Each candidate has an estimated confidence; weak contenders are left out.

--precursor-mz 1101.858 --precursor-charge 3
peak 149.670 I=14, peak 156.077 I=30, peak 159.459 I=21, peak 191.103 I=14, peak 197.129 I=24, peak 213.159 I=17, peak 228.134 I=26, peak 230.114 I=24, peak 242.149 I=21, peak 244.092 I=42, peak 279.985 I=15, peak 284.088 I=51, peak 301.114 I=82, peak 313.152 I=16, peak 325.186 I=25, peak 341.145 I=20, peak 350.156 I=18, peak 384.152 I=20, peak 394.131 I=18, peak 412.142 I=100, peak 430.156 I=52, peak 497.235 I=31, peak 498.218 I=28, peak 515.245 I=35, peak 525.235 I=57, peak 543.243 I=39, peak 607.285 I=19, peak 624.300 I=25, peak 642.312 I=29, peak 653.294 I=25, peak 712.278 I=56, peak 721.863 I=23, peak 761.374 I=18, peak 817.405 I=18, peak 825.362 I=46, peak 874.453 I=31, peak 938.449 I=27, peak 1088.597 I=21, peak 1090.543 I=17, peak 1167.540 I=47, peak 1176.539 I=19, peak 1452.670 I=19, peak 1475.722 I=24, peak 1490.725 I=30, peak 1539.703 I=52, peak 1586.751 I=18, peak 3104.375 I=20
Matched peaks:
ion	m/z
y1 +H	156.08
y3 +GH	350.16
y6 +NTM(+15.99)	712.28
y7 +L	825.36
y8 +L	938.45
y10 +TQ	1167.54
y13 +GEV	1452.67
y14 +S	1539.70
b4	430.16
b5 +I	543.24
b6 +V	642.31
y8-CH4SO	874.45
y14-CH4SO	1475.72
y14-H2O(2+)	761.37
b3-H2O	284.09
b4-H2O	412.14
b5-H2O	525.24
b6-H2O	624.30
a5	515.25
int IV	213.16
int NL	228.13
int TQ	230.11
int QI	242.15
int DQ	244.09
int GDQ	301.11
Suggested sequence: EGDQIVGATIYFDNLQSGEVTQLLNTM(+15.99)GHH
Estimated confidence: 90%
Mods: oxidation on M27; Formula: C142H219N39O50S; Calculated mass: 3302.5514 Da; Intensity explained: 68%; Backbone bonds with an ion: 11 of 29; Source protein: Neuroblast differentiation-associated protein AHNAK (AHNAK, Q09666); Measured neutral mass: 3302.552 Da; Residues the ladder does not order: E1-Q4, G7-Q16, G18-V20, T21-Q22, N25-M27, G28-H29

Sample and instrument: The sample was taken from Homo sapiens. Sample conditions: material: cells; extract: streptavidin pull-down of biotinylated proteins. Proteolysis was carried out with trypsin. Spectrometer: Q Exactive HF. Fragments with a clear isotope pattern were recalculated as singly charged ions.